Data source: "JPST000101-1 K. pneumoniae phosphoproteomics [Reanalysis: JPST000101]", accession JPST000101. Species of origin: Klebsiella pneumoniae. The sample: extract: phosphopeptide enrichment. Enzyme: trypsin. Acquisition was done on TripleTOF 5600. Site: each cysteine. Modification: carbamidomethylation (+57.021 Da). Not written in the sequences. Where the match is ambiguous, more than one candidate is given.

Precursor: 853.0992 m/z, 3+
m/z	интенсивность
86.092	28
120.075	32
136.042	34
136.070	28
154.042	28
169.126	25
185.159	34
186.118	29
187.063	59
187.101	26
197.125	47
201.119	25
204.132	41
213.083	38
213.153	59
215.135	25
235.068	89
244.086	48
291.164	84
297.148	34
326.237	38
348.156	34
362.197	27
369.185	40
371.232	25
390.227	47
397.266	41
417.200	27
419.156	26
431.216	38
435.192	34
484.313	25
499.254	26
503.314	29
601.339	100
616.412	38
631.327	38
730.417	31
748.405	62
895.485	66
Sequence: SM[Oxidation]ISPVVCSNSDDYSALVILVSGK
Assignment confidence: 0.90
Mods: oxidation on M2; Molecular formula: C109H181N27O39S2; Mass error: +12.0 ppm; Share of listed intensity explained: 17%; Backbone bonds with an ion: 6 of 23; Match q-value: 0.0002; Species: Klebsiella pneumoniae; Measured neutral mass: 2556.276 Da
Peak identities: 204.132 [y2] | 291.164 [y3] | 390.227 [y4] | 503.314 [y5] | 348.156 [b3] | 435.192 [b4]